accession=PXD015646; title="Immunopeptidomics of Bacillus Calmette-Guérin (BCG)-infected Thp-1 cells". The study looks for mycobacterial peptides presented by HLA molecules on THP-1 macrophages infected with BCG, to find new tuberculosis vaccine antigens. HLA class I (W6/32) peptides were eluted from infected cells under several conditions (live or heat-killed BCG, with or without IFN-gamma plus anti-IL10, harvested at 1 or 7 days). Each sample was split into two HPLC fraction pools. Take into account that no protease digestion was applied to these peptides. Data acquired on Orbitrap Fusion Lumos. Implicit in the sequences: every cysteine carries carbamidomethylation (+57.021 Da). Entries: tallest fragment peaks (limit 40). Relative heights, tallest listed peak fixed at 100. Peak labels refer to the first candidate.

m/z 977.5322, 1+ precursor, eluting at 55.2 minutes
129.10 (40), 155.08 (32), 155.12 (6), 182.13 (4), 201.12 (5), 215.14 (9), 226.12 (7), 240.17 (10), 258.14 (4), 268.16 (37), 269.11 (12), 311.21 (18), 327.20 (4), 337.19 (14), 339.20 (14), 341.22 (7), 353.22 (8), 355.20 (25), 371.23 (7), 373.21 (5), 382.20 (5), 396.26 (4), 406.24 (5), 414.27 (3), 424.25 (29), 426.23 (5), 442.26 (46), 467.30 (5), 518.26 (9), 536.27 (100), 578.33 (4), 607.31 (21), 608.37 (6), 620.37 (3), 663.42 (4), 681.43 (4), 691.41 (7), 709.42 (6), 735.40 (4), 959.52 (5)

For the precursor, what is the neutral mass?
976.525 Da, calculated as (m/z − 1.00728) × 1.

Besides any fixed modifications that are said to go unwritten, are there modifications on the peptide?
Negative.

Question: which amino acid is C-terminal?
Tyrosine, symbol Y.

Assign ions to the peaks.
y2 +SY = 269.11 | y3 +I = 382.20 | y5 +PG = 536.27 | y6 +A = 607.31 | y7 +K = 735.40 | b3 +ELK = 371.23 | b4 +A = 442.26 | b7 +PGI = 709.42 | y5-H2O = 518.26 | b4-H2O = 424.25 | b6-H2O = 578.33 | b7-H2O = 691.41 | a2 = 215.14 | a4 = 414.27 | a7 = 681.43 | precursor-H2O = 959.52 | int. PG = 155.08 | int. IS = 201.12 | int. APG = 226.12 | int. GIS = 258.14 | int. PGI = 268.16 | int. APGI = 339.20 | int. PGIS = 355.20

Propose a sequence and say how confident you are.
ELKAPGISY, high

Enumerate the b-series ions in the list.
b3, b4 and b7.

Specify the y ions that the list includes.
y2, y3, y5, y6 and y7.